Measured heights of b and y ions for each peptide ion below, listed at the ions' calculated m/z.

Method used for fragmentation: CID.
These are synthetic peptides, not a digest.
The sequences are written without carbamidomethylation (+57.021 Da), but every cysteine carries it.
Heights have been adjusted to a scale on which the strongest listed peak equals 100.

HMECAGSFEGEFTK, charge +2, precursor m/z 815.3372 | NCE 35
248.160 3 y2
269.107 27 b2
395.229 14 y3
398.149 8 b3
429.206 1 y7(2+)
501.232 1 y9(2+)
524.271 4 y4
525.194 2 b9(2+)
558.180 9 b4
581.293 28 y5
616.766 3 y11(2+)
618.226 1 b11(2+)
629.217 25 b5
686.238 8 b6
691.761 3 b12(2+)
710.336 10 y6
742.284 5 b13(2+)
746.808 10 y13(2+)
773.271 7 b7
857.404 9 y7
920.339 10 b8
944.436 10 y8
1001.457 43 y9
1049.381 24 b9
1072.495 29 y10
1106.403 5 b10
1232.525 41 y11
1235.446 26 b11
1361.568 100 y12
1382.514 9 b12
1483.562 10 b13
1492.608 21 y13

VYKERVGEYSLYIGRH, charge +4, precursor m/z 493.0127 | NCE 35
156.077 2 y1
185.103 1 y3(2+)
196.121 1 b3(2+)
226.131 1 b5(3+)
241.645 12 y4(2+)
263.139 5 b2
278.161 1 b7(3+)
282.492 1 y7(3+)
312.178 1 y2
321.175 1 b8(3+)
323.177 21 y5(2+)
336.847 1 y8(3+)
338.692 1 b5(2+)
369.199 75 y3
375.529 1 b9(3+)
379.719 2 y6(2+)
379.861 2 y9(3+)
388.227 1 b6(2+)
391.234 1 b3
398.868 1 y10(3+)
404.540 2 b10(3+)
416.737 1 b7(2+)
431.891 1 y11(3+)
442.235 1 b11(3+)
482.283 43 y4
504.767 1 y8(2+)
520.277 1 b4
526.939 8 y13(3+)
553.291 1 b14(3+)
562.790 5 b9(2+)
569.637 67 y14(3+)
597.799 16 y10(2+)
605.325 23 b15(3+)
606.306 36 b10(2+)
623.992 25 y15(3+)
645.347 23 y5
647.333 2 y11(2+)
662.848 100 b11(2+)
676.378 1 b5
725.383 1 y12(2+)
744.380 78 b12(2+)
758.431 1 y6
775.446 1 b6
789.905 1 y13(2+)
800.922 1 b13(2+)
829.433 1 b14(2+)
845.463 1 y7
907.483 1 b15(2+)
935.484 1 y15(2+)
961.510 1 b8
1124.573 1 b9
1194.590 1 y10
1211.605 1 b10
1324.690 1 b11

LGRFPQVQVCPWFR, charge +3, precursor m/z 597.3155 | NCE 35
171.113 1 b2
175.119 1 y1
237.645 1 b4(2+)
286.171 1 b5(2+)
303.163 11 y4(2+)
322.187 6 y2
327.214 6 b3
350.200 16 b6(2+)
383.179 20 y5(2+)
399.735 33 b7(2+)
432.713 13 y6(2+)
463.764 61 b8(2+)
474.282 6 b4
496.742 15 y7(2+)
508.267 6 y3
513.298 83 b9(2+)
546.276 16 y8(2+)
571.335 4 b5
605.319 80 y4
610.306 1 y9(2+)
641.840 1 b11(2+)
658.832 7 y10(2+)
699.394 27 b6
732.366 4 y11(2+)
734.880 4 b12(2+)
765.350 100 y5
798.462 24 b7
808.414 7 b13(2+)
810.417 5 y12(2+)
838.928 2 y13(2+)
864.419 71 y6
926.521 15 b8
992.477 27 y7
1025.589 9 b9
1091.546 5 y8
1185.620 3 b10
1316.657 1 y10

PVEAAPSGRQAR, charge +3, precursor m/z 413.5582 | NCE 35
175.119 1 y1
197.128 7 b2
246.156 1 y2
265.662 1 y4(2+)
294.172 1 y5(2+)
326.171 2 b3
337.688 1 y6(2+)
374.215 1 y3
386.215 3 y7(2+)
397.208 1 b4
421.733 3 y8(2+)
433.230 1 b9(2+)
457.252 17 y9(2+)
468.245 1 b5
497.259 1 b10(2+)
521.773 100 y10(2+)
530.316 1 y4
532.778 1 b11(2+)
565.298 1 b6
571.307 14 y11(2+)
587.337 1 y5
652.330 1 b7
674.369 1 y6
709.352 1 b8
771.422 1 y7
842.459 1 y8
1064.548 1 b11

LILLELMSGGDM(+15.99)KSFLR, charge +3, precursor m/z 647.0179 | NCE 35
227.175 23 b2
288.203 1 y2
325.703 1 y5(2+)
340.259 16 b3
399.221 3 y6(2+)
435.271 2 y3
453.344 7 b4
456.734 7 y7(2+)
485.245 7 y8(2+)
513.755 16 y9(2+)
522.303 5 y4
557.271 36 y10(2+)
582.386 16 b5
622.792 38 y11(2+)
650.398 1 y5
679.334 40 y12(2+)
695.470 10 b6
709.375 3 b13(2+)
743.855 85 y13(2+)
752.891 1 b14(2+)
797.434 3 y6
800.397 100 y14(2+)
826.425 10 b15(2+)
826.511 10 b7
882.967 1 b16(2+)
912.461 4 y7
913.481 16 y16(2+)
913.543 16 b8
969.482 1 y8
970.564 2 b9
1026.504 1 y9
1027.586 2 b10
1113.536 1 y10
1142.613 1 b11
1289.648 1 b12
1417.743 1 b13

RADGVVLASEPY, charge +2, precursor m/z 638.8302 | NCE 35
182.081 1 y1
228.146 1 b2
279.134 59 y2
343.172 1 b3
356.211 1 b7(2+)
391.730 2 b8(2+)
400.194 1 b4
408.177 3 y3
435.246 1 b9(2+)
495.209 5 y4
499.262 5 b5
499.767 5 b10(2+)
548.293 7 b11(2+)
566.246 9 y5
598.331 9 b6
679.330 7 y6
711.415 15 b7
778.398 3 y7
782.452 15 b8
869.484 10 b9
877.467 1 y8
934.488 1 y9
998.527 100 b10
1049.515 1 y10
1095.579 1 b11

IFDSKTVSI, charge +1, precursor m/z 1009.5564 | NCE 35
318.202 1 y3
376.187 4 b3
419.250 1 y4
463.219 10 b4
547.345 4 y5
591.314 19 b5
634.377 11 y6
692.361 25 b6
749.404 4 y7
791.430 100 b7
878.462 42 b8
896.472 3 y8

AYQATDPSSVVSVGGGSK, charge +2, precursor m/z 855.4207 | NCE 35
291.166 1 y3
348.188 1 y4
363.166 8 b3
395.227 1 y9(2+)
405.209 17 y5
434.203 9 b4
482.259 1 y11(2+)
504.278 5 y6
530.785 1 y12(2+)
535.251 8 b5
588.299 1 y13(2+)
591.310 27 y7
638.823 1 y14(2+)
650.278 25 b6
674.341 1 y15(2+)
690.378 15 y8
738.370 20 y16(2+)
747.331 1 b7
789.446 5 y9
819.902 1 y17(2+)
834.363 3 b8
876.479 5 y10
921.395 2 b9
963.511 3 y11
1020.463 8 b10
1060.563 100 y12
1119.532 17 b11
1175.590 33 y13
1206.564 3 b12
1276.638 21 y14
1305.632 10 b13
1347.675 15 y15
1362.654 2 b14
1419.675 1 b15
1475.734 1 y16
1476.697 1 b16
1563.729 1 b17

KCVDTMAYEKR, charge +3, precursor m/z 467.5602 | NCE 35
145.070 1 b2(2+)
152.111 3 y2(2+)
175.119 8 y1
194.604 1 b3(2+)
216.632 1 y3(2+)
252.118 1 b4(2+)
289.133 3 b2
298.164 17 y4(2+)
302.642 3 b5(2+)
303.214 23 y2
333.682 18 y5(2+)
368.162 1 b6(2+)
388.201 1 b3
399.202 8 y6(2+)
403.680 3 b7(2+)
432.257 24 y3
449.726 54 y7(2+)
485.212 2 b8(2+)
503.228 13 b4
507.240 9 y8(2+)
549.733 3 b9(2+)
556.774 21 y9(2+)
595.320 50 y4
604.276 22 b5
613.781 1 b10(2+)
636.789 100 y10(2+)
666.357 46 y5
735.316 18 b6
797.397 4 y6
806.354 12 b7
898.445 3 y7
969.417 1 b8
1013.472 6 y8
1098.459 4 b9
1112.541 1 y9

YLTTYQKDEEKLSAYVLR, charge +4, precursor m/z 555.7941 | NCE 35
175.119 4 y1
194.139 2 y3(2+)
275.671 10 y4(2+)
277.155 100 b2
288.203 23 y2
311.190 3 y5(2+)
317.199 1 y8(3+)
354.706 2 y6(2+)
360.213 2 y9(3+)
378.202 13 b3
387.271 33 y3
403.228 3 y10(3+)
411.248 9 y7(2+)
441.570 5 y11(3+)
449.737 2 b7(2+)
467.230 2 b11(3+)
475.295 7 y8(2+)
479.250 5 b4
484.268 16 y12(3+)
504.924 3 b12(3+)
526.954 8 y13(3+)
533.935 6 b13(3+)
539.816 21 y9(2+)
550.335 24 y4
571.772 2 b9(2+)
604.338 18 y10(2+)
614.991 84 y15(3+)
621.372 12 y5
642.313 3 b5
644.991 5 b16(3+)
648.674 4 y16(3+)
661.851 35 y11(2+)
682.686 5 b17(3+)
686.369 94 y17(3+)
700.341 9 b11(2+)
708.404 26 y6
725.899 12 y12(2+)
756.883 3 b12(2+)
770.372 5 b6
800.399 1 b13(2+)
821.488 10 y7
835.917 20 b14(2+)
871.460 10 y14(2+)
898.467 1 b7
917.449 13 b15(2+)
921.983 3 y15(2+)
949.583 1 y8
966.983 1 b16(2+)
1013.494 2 b8
1023.525 1 b17(2+)
1029.049 1 y17(2+)
1142.536 1 b9
1271.579 1 b10